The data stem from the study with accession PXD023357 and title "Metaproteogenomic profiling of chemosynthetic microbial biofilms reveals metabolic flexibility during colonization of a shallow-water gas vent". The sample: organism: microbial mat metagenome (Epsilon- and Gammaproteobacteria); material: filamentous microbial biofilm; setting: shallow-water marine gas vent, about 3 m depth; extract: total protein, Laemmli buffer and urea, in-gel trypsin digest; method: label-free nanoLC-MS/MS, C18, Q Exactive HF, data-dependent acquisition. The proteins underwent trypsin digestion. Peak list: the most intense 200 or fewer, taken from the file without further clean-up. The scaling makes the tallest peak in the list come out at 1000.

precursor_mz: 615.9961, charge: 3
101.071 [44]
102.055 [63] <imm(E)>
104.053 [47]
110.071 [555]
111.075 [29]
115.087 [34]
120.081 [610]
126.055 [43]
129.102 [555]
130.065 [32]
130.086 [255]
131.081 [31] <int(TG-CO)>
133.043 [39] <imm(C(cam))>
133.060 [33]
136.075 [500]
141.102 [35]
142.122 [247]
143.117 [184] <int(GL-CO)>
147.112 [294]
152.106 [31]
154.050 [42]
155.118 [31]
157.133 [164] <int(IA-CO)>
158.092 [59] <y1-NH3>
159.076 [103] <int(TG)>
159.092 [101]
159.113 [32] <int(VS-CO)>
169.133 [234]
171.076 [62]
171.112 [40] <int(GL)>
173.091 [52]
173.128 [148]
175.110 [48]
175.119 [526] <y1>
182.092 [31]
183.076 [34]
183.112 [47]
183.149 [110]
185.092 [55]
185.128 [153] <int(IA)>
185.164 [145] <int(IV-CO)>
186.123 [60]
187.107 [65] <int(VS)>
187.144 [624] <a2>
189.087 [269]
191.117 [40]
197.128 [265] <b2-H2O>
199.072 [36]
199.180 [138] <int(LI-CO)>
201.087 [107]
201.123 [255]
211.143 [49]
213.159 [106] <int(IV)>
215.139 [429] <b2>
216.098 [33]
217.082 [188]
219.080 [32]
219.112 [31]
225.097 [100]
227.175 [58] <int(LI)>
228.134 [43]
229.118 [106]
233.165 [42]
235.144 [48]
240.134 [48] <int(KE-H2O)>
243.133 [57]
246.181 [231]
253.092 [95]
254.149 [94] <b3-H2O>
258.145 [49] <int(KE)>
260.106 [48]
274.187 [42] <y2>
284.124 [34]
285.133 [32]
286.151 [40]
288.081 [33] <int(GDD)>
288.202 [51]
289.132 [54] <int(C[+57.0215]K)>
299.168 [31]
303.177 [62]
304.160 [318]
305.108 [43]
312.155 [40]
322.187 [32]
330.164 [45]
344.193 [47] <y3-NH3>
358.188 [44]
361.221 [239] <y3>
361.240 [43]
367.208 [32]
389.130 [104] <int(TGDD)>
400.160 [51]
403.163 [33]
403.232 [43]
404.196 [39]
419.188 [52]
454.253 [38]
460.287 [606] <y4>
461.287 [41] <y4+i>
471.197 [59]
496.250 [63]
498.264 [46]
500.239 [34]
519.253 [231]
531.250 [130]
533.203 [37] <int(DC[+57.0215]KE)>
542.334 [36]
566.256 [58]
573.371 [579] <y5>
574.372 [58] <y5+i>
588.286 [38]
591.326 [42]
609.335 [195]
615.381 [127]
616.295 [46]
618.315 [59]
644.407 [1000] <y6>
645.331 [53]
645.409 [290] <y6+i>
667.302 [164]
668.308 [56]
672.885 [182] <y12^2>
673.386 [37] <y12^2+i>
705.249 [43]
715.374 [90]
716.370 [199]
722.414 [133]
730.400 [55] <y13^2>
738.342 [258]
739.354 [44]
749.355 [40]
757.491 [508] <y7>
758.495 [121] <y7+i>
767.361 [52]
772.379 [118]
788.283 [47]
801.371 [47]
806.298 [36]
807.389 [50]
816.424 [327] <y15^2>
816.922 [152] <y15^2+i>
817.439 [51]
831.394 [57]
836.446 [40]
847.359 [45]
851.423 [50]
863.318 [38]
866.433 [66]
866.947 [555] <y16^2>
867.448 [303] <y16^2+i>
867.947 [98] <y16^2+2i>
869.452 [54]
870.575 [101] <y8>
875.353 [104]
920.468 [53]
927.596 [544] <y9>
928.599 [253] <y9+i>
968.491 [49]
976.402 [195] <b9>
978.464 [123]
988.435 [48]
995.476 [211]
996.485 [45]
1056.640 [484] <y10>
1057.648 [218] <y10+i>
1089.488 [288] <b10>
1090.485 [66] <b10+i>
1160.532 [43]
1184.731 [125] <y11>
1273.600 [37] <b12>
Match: ITGDDC[+57.0215]KEGLIAIVSVR
Posterior probability: 99%
Other possibilities: none close
Mods: carbamidomethylation on C6 | Formula: C78H136N22O27S | Calculated mass: 1844.9666 Da | Precursor mass error: -0.1 ppm | Matched intensity: 50% | Order taken from the database: G3-D4